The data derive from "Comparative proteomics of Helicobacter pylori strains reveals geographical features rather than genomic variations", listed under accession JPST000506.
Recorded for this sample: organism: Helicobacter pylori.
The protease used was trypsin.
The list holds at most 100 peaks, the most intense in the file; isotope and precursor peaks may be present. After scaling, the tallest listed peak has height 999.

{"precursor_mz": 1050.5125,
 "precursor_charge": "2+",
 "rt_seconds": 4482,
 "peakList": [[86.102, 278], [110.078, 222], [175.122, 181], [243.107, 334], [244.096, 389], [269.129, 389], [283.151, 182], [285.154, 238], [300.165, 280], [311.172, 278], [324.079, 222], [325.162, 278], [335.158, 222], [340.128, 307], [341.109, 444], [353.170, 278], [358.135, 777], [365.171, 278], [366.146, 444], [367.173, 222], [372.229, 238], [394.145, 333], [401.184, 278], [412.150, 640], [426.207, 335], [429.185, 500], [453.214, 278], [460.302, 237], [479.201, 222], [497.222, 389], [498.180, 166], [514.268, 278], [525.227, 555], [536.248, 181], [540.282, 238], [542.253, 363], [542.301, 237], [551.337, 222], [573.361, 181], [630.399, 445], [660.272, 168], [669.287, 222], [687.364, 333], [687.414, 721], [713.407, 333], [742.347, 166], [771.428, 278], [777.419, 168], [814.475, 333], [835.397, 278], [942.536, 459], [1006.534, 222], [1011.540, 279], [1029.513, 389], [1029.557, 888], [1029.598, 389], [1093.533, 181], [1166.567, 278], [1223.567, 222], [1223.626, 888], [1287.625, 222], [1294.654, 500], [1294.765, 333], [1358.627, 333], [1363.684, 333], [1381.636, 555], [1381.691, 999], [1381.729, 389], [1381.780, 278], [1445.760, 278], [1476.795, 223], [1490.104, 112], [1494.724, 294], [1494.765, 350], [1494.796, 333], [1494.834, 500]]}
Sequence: NGADALISAGHSGATM[+15.9949]GLATLR
Est. probability: 0.99
Modifications: oxidation on M16
Calculated mass: 2099.0430 Da
Share of listed intensity explained: 38%
Backbone bonds with an ion: 14 of 21
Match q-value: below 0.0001
From protein: Phosphate acyltransferase (plsX, O24993)
Position in protein: 88-109
Stretches of unproven order: N1-A3, G10-H11, G13-T15, A19-L21
Ions assigned: y1+ = 175.122 | b3+ = 243.107 | internal GAD = 244.096 | b4-H2O+ = 340.128 | b4-NH3+ = 341.109 | b4+ = 358.135 | y3-NH3+ = 372.229 | b5-NH3+ = 412.150 | b5+ = 429.185 | y4+ = 460.302 | a6+ = 514.268 | b6-NH3+ = 525.227 | b6+ = 542.253 | y5+ = 573.361 | y6+ = 630.399 | b8+ = 742.347 | y7+ = 777.419 | y8-CH4SO+ = 814.475 | y10-CH4SO+ = 942.536 | y10+ = 1006.534 | y11-CH4SO+ = 1029.557 | y11+ = 1093.533 | y13+ = 1287.625 | y14+ = 1358.627 | y15-CH4SO+ = 1381.729 | y15+ = 1445.760 | y16-CH4SO+ = 1494.796